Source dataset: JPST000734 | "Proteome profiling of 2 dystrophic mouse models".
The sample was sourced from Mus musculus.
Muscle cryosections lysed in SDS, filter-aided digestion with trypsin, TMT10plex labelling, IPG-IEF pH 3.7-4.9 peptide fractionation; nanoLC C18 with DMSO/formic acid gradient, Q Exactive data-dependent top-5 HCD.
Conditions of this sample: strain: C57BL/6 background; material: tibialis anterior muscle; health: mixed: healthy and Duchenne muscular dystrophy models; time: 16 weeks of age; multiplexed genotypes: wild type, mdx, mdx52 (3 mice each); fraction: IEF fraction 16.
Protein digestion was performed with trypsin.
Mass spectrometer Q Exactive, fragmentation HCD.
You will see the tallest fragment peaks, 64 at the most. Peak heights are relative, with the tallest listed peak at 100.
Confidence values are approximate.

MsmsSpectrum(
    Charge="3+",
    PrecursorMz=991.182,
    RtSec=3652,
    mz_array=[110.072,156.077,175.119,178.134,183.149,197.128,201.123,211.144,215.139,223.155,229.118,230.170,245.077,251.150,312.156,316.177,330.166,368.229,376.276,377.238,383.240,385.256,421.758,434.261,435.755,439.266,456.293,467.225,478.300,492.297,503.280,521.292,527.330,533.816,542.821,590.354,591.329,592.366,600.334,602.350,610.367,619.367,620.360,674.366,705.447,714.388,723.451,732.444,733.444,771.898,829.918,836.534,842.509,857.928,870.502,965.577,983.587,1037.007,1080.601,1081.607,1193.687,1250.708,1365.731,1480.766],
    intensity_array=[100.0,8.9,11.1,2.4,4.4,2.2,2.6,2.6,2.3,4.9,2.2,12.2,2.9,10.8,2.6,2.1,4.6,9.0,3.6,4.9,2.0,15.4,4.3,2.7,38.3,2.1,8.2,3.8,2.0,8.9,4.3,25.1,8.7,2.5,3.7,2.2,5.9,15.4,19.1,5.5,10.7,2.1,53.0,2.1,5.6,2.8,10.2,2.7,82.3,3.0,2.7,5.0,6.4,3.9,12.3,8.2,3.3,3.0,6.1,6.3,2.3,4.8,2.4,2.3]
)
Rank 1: [TMT6plex]-FGSVLHLTDLDDDGLDEIIM[Oxidation]AAPLR
Confidence: near certain
Explained intensity: 94%
Bonds covered: 17 of 24
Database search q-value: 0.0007
Source protein: Phosphatidylinositol-glycan-specific phospholipase D (Gpld1, O70362)
Location: 715-739
Protein's organism: Mus musculus
Stretches of unproven order: L10-D11, D13-G14, L15-I19, P23-L24
Matched peaks: 110.072 imm. H, 175.119 y1, 183.149 int(PL-CO), 197.128 int(LT-H2O), 201.123 int(DL-CO), 211.144 int(PL), 215.139 int(LT), 223.155 int(LH-CO), 229.118 int(DL), 230.170 intact tag, 245.077 int(DE), 251.150 int(LH), 312.156 int(LTD-H2O), 330.166 int(LTD), 368.229 y3-NH3, 377.238 b1, 385.256 y3, 434.261 b2, 435.755 b6++, 439.266 y4-NH3, 456.293 y4, 467.225 int(HLTD), 492.297 b7++, 503.280 b3-H2O, 521.292 b3, 527.330 y5, 533.816 b8-H2O++, 542.821 b8++, 591.329 b9-H2O++, 592.366 a4, 600.334 b9++, 602.350 b4-H2O, 610.367 y6-CH4SO, 620.360 b4, 674.366 y6, 705.447 a5, 714.388 b11++, 723.451 y7-CH4SO, 733.444 b5, 771.898 b12++, 836.534 y8-CH4SO, 842.509 a6, 857.928 b14++, 870.502 b6, 965.577 b7-H2O, 983.587 b7, 1080.601 y10-CH4SO, 1081.607 y10-CH4SO iso1, 1193.687 y11-CH4SO, 1250.708 y12-CH4SO, 1365.731 y13-CH4SO, 1480.766 y14-CH4SO